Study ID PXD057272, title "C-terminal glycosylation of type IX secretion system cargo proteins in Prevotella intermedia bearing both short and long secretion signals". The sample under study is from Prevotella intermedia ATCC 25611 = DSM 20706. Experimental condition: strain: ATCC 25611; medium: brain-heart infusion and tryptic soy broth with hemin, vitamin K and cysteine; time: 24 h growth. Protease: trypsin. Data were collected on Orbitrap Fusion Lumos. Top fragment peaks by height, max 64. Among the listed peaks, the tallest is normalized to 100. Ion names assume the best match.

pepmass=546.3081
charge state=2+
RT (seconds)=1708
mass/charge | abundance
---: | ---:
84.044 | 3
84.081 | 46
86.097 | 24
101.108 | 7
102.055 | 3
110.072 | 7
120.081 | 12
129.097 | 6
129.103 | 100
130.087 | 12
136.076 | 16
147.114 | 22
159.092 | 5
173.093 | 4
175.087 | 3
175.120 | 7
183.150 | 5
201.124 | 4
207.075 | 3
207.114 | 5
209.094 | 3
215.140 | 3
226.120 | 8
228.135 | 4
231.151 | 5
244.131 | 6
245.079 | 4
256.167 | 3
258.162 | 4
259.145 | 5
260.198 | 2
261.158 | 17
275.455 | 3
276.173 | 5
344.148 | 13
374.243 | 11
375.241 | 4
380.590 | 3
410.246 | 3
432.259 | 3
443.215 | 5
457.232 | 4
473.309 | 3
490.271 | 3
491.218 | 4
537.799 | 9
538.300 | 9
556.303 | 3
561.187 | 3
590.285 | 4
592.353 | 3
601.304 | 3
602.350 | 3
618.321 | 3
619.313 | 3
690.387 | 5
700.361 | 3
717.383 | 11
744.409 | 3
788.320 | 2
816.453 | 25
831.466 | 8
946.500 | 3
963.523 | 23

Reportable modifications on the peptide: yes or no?
No, none to report.

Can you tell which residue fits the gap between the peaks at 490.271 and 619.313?
Observed difference: 129.042. Matching residue: glutamate (E). Residue mass: 129.043.

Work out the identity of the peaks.
y1 = 147.114 | y2 = 261.158 | y3 = 374.243 | y4 = 473.309 | y5 = 602.350 | y6 = 717.383 | y7 = 816.453 | y8 = 963.523 | b2 = 276.173 | b3 = 375.241 | b4 = 490.271 | b5 = 619.313 | b7 = 831.466 | y1-18 = 129.103 | y1-17 = 130.087 | y2-17 = 244.131 | y8-17 = 946.500 | b2-18 = 258.162 | b2-17 = 259.145 | b5-18 = 601.304 | a1 = 101.108 | precursor-17(2+) = 537.799 | internal-LN = 228.135 | internal-DE = 245.079 | internal-VDE = 344.148 | internal-VDEV = 443.215 | internal-DEVL = 457.232 | internal-FVDE = 491.218 | imm(E-18) = 84.044 | imm(K-17) = 84.081 | imm(L/I) = 86.097 | imm(E) = 102.055 | imm(F) = 120.081 | precursor-17(2+) isotope = 538.300

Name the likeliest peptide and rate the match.
KFVDEVLNK
Certainty: near certain, 99%

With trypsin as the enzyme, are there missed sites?
No cut occurred after K1, so the count is 1.

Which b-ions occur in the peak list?
b2, b3, b4, b5 and b7.